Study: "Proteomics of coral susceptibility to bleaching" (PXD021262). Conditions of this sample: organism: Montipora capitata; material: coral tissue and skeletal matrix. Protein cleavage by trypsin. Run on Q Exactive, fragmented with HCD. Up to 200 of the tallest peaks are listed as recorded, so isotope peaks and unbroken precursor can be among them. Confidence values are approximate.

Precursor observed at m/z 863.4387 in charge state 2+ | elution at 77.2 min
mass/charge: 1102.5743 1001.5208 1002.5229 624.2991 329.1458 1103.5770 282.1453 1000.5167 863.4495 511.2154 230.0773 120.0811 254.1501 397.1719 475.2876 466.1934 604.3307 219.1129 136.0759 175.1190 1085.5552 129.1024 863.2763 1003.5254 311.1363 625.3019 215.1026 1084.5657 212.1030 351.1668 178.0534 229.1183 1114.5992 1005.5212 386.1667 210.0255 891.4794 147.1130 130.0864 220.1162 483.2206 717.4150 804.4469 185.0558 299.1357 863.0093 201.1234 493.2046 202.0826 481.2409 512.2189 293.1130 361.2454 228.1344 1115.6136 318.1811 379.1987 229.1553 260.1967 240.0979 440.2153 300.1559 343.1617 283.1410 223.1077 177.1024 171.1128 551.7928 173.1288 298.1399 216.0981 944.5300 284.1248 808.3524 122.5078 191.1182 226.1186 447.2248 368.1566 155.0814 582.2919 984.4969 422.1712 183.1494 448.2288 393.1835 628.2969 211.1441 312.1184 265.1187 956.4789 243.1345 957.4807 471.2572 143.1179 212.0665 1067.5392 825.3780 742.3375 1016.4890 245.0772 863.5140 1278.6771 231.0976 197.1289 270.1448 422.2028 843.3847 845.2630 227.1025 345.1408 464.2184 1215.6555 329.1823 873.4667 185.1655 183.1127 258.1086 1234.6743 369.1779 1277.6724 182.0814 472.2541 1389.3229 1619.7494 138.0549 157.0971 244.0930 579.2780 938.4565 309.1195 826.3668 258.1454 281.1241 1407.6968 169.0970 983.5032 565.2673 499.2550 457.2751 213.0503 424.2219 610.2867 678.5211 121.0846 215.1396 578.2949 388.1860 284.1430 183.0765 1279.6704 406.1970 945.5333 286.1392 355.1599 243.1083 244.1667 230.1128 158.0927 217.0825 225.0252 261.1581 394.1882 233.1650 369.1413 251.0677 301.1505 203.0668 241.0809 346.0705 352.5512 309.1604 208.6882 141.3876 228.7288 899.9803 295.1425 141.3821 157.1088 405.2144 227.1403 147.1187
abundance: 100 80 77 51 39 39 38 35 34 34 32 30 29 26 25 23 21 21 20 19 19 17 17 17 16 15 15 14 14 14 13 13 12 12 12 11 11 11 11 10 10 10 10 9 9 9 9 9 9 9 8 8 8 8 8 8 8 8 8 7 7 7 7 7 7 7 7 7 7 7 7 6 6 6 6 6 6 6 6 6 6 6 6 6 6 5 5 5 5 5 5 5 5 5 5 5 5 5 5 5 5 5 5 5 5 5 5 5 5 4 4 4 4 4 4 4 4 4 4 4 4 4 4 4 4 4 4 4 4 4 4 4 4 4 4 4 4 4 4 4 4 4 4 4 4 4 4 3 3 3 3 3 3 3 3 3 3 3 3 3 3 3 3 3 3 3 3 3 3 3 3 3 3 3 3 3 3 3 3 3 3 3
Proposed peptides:
1) [Gln->pyro-Glu]-QAVDNLPNSSIENTLK: confident
Formula: C73H120N20O28 | Monoisotopic mass: 1724.8581 Da | Precursor error: +2.8 ppm | Share of listed intensity explained: 38% | Cleavages seen: 14 of 15 | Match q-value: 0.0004 | Neutral mass: 1724.863 Da | Residues whose order the peaks leave open: Q1-A2
Matched peaks: y1 (147.11), y2 (260.20), y3 (361.25), y4 (475.29), y5 (604.33), y6 (717.42), y7 (804.45), y8 (891.48), y9 (1005.52), y10 (1102.57), y10^2 (551.79), y11 (1215.66), b2 (183.08), b3 (282.15), b4 (397.17), b5 (511.22), b6 (624.30), y1-H2O (129.10), y1-NH3 (130.09), y4-H2O (457.28), y8-H2O (873.47), y10-H2O (1084.57), y10-NH3 (1085.56), b3-NH3 (265.12), b5-H2O (493.20), a2 (155.08), a3 (254.15), a4 (369.18), a5 (483.22), internal PNS-H2O (281.12), internal AVD (286.14), internal PNS (299.14), internal VDN (329.15), internal NTL (329.18), internal DNL (343.16), internal ENT (345.14), internal PNSS (386.17), internal DNLP (440.22), internal PNSSI (499.26), internal PNSSIE (628.30), b5 isotope (512.22), b6 isotope (625.30), y10 isotope (1103.58)